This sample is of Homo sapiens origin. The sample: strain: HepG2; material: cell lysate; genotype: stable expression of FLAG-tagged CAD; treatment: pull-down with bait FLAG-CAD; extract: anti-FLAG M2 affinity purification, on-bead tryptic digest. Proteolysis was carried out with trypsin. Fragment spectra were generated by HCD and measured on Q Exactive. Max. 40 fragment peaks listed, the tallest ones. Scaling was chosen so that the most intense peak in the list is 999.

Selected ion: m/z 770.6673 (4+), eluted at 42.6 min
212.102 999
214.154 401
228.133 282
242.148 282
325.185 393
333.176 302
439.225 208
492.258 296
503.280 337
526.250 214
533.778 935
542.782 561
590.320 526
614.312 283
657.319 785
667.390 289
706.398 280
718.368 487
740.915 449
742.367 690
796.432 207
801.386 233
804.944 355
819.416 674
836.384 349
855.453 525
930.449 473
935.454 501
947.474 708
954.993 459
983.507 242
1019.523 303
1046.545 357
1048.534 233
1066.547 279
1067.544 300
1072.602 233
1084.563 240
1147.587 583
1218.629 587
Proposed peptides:
1. [Carbamidomethyl]-ALKEENIQTLLINPNIATVQTSQGLADK - 25%
2. another sequence or form - 75%
Identified fragments: y3 333.18 | y5 503.28 | y7 718.37 | y8 819.42 | y9 947.47 | y10 1046.55 | y11 1147.59 | y12 1218.63 | b2 242.15 | b6 742.37 | b7 855.45 | b8 983.51 | b8++ 492.26 | b9 1084.56 | b9++ 542.78 | y6-NH3 614.31 | y9-NH3 930.45 | b9-H2O 1066.55 | b9-H2O++ 533.78 | b10-H2O++ 590.32 | a2 214.15 | internal NP 212.10 | internal NI 228.13 | internal INP 325.19 | internal INPN 439.23 | b9-H2O isotope 1067.54